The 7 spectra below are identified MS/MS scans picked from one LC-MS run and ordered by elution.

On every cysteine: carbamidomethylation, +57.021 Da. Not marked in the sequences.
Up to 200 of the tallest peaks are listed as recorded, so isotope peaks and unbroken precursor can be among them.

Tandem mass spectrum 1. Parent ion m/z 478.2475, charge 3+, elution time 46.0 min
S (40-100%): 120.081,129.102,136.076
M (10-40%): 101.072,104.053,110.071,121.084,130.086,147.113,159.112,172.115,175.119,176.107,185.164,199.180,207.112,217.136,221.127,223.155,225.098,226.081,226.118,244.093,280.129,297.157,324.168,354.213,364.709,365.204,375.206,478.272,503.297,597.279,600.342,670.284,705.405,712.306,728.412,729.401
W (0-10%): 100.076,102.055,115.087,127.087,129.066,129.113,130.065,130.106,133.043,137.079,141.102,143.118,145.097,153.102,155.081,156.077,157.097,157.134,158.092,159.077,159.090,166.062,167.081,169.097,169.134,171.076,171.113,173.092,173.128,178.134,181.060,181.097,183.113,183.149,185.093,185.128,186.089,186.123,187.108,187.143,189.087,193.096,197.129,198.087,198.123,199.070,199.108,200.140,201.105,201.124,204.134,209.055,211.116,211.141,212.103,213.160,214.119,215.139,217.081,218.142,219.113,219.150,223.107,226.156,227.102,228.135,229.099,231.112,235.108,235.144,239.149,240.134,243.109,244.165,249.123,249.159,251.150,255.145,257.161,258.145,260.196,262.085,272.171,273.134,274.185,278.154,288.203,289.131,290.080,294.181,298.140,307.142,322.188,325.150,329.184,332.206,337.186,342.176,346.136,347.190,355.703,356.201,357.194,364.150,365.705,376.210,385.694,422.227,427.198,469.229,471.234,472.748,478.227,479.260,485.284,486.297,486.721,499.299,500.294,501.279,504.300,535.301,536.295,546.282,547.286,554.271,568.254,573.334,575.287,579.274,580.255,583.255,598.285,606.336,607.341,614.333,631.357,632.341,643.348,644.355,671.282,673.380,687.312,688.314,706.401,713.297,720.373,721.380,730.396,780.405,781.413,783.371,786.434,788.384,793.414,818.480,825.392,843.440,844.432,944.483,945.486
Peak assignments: 147.113: y1 +K; 278.154: y2 +M; 375.206: y3 +P; 503.297: y4 +K; 631.357: y5 +Q; 728.412: y6 +P; 364.709: y6^2+; 843.440: y7 +D; 422.227: y7^2+; 944.483: y8 +T; 472.748: y8^2+; 546.282: y9^2+ +F; 243.109: b2 +QN; 342.176: b3 +V; 129.102: y1-H2O; 130.086: y1-NH3; 357.194: y3-H2O; 614.333: y5-NH3; 225.098: b2-H2O; 226.081: b2-NH3; 324.168: b3-H2O; 325.150: b3-NH3; 471.234: b4-H2O; 687.312: b6-H2O; 101.072: a1; 354.213: PQK internal; 364.150: FTD internal; 104.053: imm. M; 120.081: imm. F; 121.084: imm. F isotope; 376.210: y3 isotope; 504.300: y4 isotope; 688.314: b6-H2O isotope; 945.486: y8 isotope
Peptide candidates:
#1 QNVFTDPQKPMK (prob. 99%)

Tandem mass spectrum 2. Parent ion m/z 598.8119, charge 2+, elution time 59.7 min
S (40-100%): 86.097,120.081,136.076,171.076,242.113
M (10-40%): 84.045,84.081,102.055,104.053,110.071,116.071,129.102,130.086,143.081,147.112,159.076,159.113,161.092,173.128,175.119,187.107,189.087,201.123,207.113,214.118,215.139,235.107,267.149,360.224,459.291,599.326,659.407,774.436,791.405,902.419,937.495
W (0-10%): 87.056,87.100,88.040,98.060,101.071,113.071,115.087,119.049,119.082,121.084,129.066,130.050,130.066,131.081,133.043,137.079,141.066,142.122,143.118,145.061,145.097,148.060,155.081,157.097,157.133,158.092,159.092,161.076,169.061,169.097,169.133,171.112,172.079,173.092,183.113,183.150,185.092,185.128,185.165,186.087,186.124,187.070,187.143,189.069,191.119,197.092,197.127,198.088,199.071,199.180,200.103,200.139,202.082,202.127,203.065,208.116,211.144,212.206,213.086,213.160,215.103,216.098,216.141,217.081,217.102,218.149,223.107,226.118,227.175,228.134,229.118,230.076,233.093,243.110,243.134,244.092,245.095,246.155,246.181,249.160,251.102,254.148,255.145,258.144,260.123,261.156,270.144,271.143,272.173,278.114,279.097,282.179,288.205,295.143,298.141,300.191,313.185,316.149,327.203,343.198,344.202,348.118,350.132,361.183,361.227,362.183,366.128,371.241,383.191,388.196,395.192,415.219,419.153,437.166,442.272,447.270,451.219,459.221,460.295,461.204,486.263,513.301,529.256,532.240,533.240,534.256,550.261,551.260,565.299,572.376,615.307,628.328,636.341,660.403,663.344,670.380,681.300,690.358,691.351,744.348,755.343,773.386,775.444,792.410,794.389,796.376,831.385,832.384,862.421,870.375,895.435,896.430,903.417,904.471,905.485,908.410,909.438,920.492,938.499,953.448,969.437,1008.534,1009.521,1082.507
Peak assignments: 147.112: y1 +K; 246.181: y2 +V; 360.224: y3 +N; 459.291: y4 +V; 572.376: y5 +I; 659.407: y6 +S; 774.436: y7 +D; 937.495: y8 +Y; 1008.534: y9 +A; 189.087: b2 +ST; 260.123: b3 +A; 129.102: y1-H2O; 130.086: y1-NH3; 343.198: y3-NH3; 171.076: b2-H2O; 242.113: b3-H2O; 161.092: a2; 145.097: TA-CO internal; 155.081: TA-H2O internal; 173.092: TA internal; 173.128: SI-CO internal; 183.113: SI-H2O internal; 185.165: IV-CO internal; 186.124: VN-CO internal; 201.123: SI internal; 203.065: DS internal; 207.113: AY-CO internal; 213.160: IV internal; 214.118: VN internal; 235.107: AY internal; 251.102: YD-CO internal; 279.097: YD internal; 282.179: SIV-H2O internal; 298.141: DSI-H2O internal; 300.191: SIV internal; 313.185: VNV internal; 316.149: DSI internal; 327.203: IVN internal; 348.118: YDS-H2O internal; 350.132: AYD internal; 366.128: YDS internal; 415.219: DSIV internal; 437.166: AYDS internal; 84.081: imm. K-NH3; 86.097: imm. L/I; 87.056: imm. N; 88.040: imm. D; 136.076: imm. Y; 87.100: imm. L/I isotope; 137.079: imm. Y isotope; 172.079: b2-H2O isotope; 202.127: SI internal isotope; 208.116: AY-CO internal isotope; 344.202: y3-NH3 isotope; 361.227: y3 isotope; 460.295: y4 isotope; 775.444: y7 isotope; 938.499: y8 isotope
Peptide candidates:
#1 STAYDSIVNVK (prob. 99%)

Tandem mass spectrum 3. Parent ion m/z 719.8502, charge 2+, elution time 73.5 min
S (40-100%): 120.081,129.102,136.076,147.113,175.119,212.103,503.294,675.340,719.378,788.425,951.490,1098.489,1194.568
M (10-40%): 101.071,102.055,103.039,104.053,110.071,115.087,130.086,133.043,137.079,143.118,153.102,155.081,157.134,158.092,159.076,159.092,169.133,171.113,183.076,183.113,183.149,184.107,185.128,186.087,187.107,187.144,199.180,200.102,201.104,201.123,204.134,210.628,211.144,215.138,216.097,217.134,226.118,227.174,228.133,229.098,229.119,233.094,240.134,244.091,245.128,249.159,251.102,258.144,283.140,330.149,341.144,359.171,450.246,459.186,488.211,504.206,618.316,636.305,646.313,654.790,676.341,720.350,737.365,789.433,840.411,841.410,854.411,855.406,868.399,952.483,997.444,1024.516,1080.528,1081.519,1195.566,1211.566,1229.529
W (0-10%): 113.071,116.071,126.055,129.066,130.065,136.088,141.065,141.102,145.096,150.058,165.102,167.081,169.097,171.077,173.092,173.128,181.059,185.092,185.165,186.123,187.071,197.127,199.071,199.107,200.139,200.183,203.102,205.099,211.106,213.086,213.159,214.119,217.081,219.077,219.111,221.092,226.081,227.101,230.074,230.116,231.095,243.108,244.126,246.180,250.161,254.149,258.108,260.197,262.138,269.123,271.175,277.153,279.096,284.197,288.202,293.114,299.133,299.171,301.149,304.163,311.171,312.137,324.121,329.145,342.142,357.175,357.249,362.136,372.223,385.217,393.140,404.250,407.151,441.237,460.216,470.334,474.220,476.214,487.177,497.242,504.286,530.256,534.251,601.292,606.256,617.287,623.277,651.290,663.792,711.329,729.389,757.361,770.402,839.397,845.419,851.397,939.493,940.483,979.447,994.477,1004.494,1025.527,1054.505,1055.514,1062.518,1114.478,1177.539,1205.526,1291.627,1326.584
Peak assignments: 175.119: y1 +R; 288.202: y2 +L; 503.294: y4 +TN; 618.316: y5 +D; 675.340: y6 +G; 788.425: y7 +L; 951.490: y8 +Y; 1080.528: y9 +E; 1194.568: y10 +N; 1291.627: y11 +P; 646.313: y11^2+; 245.128: b2 +FP; 359.171: b3 +N; 488.211: b4 +E; 158.092: y1-NH3; 271.175: y2-NH3; 385.217: y3-NH3; 601.292: y5-NH3; 1062.518: y9-H2O; 1177.539: y10-NH3; 342.142: b3-NH3; 217.134: a2; 460.216: a4; 711.329: prec-NH3^2+; 341.144: PNE internal; 504.206: PNEY internal; 617.287: PNEYL internal; 102.055: imm. E; 120.081: imm. F; 136.076: imm. Y; 137.079: imm. Y isotope; 676.341: y6 isotope; 789.433: y7 isotope; 1195.566: y10 isotope
Peptide candidates:
#1 FPNEYLGDTNLR (prob. 99%)

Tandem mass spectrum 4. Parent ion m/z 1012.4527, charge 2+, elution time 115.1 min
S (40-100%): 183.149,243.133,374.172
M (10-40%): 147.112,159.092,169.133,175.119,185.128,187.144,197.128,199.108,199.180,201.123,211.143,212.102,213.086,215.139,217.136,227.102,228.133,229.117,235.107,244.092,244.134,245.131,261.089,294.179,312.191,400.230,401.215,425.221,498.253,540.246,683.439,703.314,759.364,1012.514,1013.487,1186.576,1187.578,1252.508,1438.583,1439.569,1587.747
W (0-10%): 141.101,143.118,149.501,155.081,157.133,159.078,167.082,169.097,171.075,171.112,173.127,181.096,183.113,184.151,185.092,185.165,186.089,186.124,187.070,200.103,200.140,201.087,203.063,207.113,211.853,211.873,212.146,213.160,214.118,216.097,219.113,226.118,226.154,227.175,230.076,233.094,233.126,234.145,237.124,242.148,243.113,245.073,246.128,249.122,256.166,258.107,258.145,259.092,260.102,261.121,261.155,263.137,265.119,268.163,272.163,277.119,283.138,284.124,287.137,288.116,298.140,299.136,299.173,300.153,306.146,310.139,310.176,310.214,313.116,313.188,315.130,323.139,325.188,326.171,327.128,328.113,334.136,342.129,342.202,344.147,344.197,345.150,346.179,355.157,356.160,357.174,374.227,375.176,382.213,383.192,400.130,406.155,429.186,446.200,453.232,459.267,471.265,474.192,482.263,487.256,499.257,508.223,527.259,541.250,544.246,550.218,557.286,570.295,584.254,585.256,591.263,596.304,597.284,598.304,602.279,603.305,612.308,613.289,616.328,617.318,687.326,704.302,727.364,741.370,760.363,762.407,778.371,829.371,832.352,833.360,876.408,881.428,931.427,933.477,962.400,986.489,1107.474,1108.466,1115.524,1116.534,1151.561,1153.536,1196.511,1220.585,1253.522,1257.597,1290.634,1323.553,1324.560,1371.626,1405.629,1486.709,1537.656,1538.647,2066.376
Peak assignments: 147.112: y1 +K; 294.179: y2 +F; 425.221: y3 +M; 540.246: y4 +D; 703.314: y5 +Y; 832.352: y6 +E; 1252.508: y10; 1323.553: y11 +A; 1438.583: y12 +D; 1537.656: y13 +V; 243.133: b2 +IE; 374.172: b3 +M; 487.256: b4 +L; 356.160: b3-H2O; 215.139: a2; 346.179: a3; 216.097: AGS internal; 244.092: DAG internal; 344.197: MLV internal; 244.134: b2 isotope; 375.176: b3 isotope; 541.250: y4 isotope; 833.360: y6 isotope; 1253.522: y10 isotope; 1324.560: y11 isotope; 1538.647: y13 isotope
Peptide candidates:
#1 IEMLVDAGSFEEYDMFK (prob. 99%)

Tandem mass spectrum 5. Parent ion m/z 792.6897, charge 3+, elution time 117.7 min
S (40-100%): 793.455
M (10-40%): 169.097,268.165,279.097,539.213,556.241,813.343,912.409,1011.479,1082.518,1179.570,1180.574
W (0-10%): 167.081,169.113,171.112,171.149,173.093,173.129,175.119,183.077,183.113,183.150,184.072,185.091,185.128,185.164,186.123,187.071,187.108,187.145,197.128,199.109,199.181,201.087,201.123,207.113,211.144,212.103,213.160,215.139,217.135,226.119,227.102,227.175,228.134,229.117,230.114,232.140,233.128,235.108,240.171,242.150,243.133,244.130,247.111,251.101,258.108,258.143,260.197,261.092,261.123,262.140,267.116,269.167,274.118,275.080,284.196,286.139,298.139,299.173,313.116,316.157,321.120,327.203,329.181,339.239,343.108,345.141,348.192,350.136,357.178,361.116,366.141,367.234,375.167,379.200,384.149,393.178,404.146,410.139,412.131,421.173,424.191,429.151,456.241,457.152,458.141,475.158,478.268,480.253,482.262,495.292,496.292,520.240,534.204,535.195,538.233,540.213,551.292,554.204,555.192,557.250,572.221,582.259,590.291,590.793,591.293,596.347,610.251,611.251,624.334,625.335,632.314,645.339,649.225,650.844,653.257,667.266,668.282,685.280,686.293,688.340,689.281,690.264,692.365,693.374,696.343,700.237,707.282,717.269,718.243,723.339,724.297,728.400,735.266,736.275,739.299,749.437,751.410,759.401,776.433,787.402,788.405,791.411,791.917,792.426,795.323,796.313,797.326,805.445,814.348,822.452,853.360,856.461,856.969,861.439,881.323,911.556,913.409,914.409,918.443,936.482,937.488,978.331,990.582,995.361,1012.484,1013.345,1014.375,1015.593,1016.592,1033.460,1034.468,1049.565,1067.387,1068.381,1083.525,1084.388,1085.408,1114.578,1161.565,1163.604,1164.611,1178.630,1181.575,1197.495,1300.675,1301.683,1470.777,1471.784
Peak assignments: 262.140: y2 +DK; 393.178: y3 +M; 556.241: y4 +Y; 685.280: y5 +E; 813.343: y6 +Q; 912.409: y7 +V; 1011.479: y8 +V; 1082.518: y9 +A; 1179.570: y10 +P; 590.291: y10^2+; 201.087: b2 +EA; 361.116: b3 +C; 475.158: b4 +N; 572.221: b5 +P; 735.266: b6 +Y; 1013.345: b8 +YD; 1084.388: b9 +A; 1197.495: b10 +L; 244.130: y2-H2O; 375.167: y3-H2O; 538.233: y4-H2O; 539.213: y4-NH3; 667.266: y5-H2O; 795.323: y6-H2O; 796.313: y6-NH3; 1161.565: y10-H2O; 183.077: b2-H2O; 343.108: b3-H2O; 457.152: b4-H2O; 458.141: b4-NH3; 554.204: b5-H2O; 555.192: b5-NH3; 717.269: b6-H2O; 718.243: b6-NH3; 881.323: b7-NH3; 995.361: b8-H2O; 1067.387: b9-NH3; 173.093: a2; 707.282: a6; 169.097: PA internal; 171.112: AV internal; 183.150: LP-CO internal; 185.128: AL internal; 187.071: DA internal; 211.144: LP internal; 212.103: NP internal; 228.134: VQ internal; 230.114: QE-CO internal; 233.128: PY-CO internal; 251.101: YD-CO internal; 258.108: QE internal; 261.123: PY internal; 268.165: PAV internal; 275.080: CN internal; 279.097: YD internal; 327.203: VVQ internal; 350.136: YDA internal; 357.178: VQE internal; 367.234: PAVV internal; 410.139: YMD internal; 421.173: QEY internal; 456.241: VVQE internal; 495.292: PAVVQ internal; 520.240: VQEY internal; 535.195: CNPY internal; 610.251: PYYDA internal; 624.334: PAVVQE internal; 269.167: PAV internal isotope; 496.292: PAVVQ internal isotope; 540.213: y4-NH3 isotope; 557.250: y4 isotope; 590.793: y10^2+ isotope; 591.293: y10^2+ 2nd isotope; 611.251: PYYDA internal isotope; 625.335: PAVVQE internal isotope; 736.275: b6 isotope; 814.348: y6 isotope; 913.409: y7 isotope; 914.409: y7 2nd isotope; 1012.484: y8 isotope; 1068.381: b9-NH3 isotope; 1083.525: y9 isotope; 1180.574: y10 isotope; 1181.575: y10 2nd isotope
Peptide candidates:
#1 EACNPYYDALPAVVQEYMDK (prob. 99%)

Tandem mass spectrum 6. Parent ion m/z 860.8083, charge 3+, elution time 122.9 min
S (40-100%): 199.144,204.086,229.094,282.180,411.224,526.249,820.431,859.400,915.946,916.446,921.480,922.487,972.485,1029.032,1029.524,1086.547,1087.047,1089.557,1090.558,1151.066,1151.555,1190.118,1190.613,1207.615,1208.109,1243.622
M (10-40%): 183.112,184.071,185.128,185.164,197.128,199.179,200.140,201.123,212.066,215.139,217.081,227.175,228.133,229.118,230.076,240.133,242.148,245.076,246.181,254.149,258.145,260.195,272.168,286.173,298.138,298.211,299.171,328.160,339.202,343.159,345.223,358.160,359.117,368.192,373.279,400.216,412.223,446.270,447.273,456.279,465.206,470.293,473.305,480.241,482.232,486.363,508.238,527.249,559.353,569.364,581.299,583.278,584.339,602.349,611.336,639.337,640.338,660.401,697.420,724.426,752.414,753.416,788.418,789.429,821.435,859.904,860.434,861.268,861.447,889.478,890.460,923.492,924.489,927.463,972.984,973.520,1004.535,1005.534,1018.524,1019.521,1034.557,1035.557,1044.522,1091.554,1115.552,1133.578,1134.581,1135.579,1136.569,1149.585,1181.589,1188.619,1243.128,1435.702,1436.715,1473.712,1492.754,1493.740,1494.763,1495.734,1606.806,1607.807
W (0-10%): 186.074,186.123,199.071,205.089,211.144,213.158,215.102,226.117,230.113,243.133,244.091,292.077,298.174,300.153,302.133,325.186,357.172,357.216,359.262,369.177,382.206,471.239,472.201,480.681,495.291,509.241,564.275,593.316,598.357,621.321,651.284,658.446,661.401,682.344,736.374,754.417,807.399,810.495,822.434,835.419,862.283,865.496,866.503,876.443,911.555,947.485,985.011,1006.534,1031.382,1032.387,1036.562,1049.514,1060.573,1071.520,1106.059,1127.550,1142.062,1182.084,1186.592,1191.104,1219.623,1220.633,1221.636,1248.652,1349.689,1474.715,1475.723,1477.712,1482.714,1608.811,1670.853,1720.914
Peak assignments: 246.181: y2 +VK; 359.262: y3 +L; 473.305: y4 +N; 602.349: y5 +E; 788.418: y6 +W; 889.478: y7 +T; 1018.524: y8 +E; 1089.557: y9 +A; 1188.619: y10 +V; 1473.712: y13 +GNN; 835.419: y15^2+ +PV; 199.144: b2 +VV; 298.211: b3 +V; 456.279: b5 +TG; 569.364: b6 +L; 697.420: b8 +GA; 810.495: b9 +L; 911.555: b10 +T; 584.339: y5-H2O; 1133.578: y22-NH3^2+; 1019.521: y8 isotope; 1090.558: y9 isotope; 1091.554: y9 2nd isotope; 1474.715: y13 isotope; 1475.723: y13 2nd isotope
Peptide candidates:
#1 VVVTGLGALTPVGNNVAETWENLVK (prob. 99%)

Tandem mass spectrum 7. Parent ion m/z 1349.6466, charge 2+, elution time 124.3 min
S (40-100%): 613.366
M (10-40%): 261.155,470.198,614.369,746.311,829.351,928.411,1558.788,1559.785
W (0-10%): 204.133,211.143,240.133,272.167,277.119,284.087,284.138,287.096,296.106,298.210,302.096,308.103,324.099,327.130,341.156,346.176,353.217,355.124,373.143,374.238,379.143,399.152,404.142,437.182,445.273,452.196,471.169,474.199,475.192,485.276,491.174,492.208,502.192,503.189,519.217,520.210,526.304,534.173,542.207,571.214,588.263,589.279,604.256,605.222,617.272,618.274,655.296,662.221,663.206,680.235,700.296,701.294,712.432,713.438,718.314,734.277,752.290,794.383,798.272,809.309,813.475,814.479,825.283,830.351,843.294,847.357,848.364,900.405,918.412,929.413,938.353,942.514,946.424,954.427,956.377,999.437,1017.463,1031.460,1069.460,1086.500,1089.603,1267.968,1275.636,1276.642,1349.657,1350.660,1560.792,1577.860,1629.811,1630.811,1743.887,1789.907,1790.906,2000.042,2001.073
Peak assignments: 204.133: y2 +GK; 261.155: y3 +G; 374.238: y4 +L; 445.273: y5 +A; 613.366: y7 +PA; 712.432: y8 +V; 813.475: y9 +T; 942.514: y10 +E; 1089.603: y11 +F; 1275.636: y13 +GE; 1558.788: y15 +PW; 1629.811: y16 +A; 302.096: b3 +EGD; 520.210: b5 +AF; 680.235: b6 +C; 843.294: b7 +Y; 956.377: b8 +I; 1069.460: b9 +L; 2001.073: y19-H2O; 284.087: b3-H2O; 355.124: b4-H2O; 502.192: b5-H2O; 662.221: b6-H2O; 825.283: b7-H2O; 938.353: b8-H2O; 492.208: a5; 240.133: PAA internal; 277.119: EF internal; 284.138: PW internal; 296.106: CY-CO internal; 298.210: ILA internal; 308.103: FC internal; 324.099: CY internal; 353.217: PAAL internal; 379.143: AFC internal; 437.182: CYI internal; 470.198: PWGE internal; 471.169: FCY internal; 542.207: AFCY internal; 617.272: PWGEF internal; 746.311: PWGEFE internal; 614.369: y7 isotope; 618.274: PWGEF internal isotope; 713.438: y8 isotope; 814.479: y9 isotope; 1276.642: y13 isotope; 1559.785: y15 isotope; 1560.792: y15 2nd isotope; 1630.811: y16 isotope
Peptide candidates:
#1 EGDAFCYILAPWGEFETVPAALGGK (prob. 99%)

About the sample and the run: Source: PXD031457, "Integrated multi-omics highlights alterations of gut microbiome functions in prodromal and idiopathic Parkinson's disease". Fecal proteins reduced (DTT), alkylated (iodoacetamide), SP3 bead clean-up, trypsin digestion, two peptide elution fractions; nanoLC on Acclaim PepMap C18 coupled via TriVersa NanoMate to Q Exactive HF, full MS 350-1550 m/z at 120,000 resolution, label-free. Recorded for this sample: organism: human gut metagenome; material: feces. Digestion was done with trypsin. Instrument of acquisition: Q Exactive HF.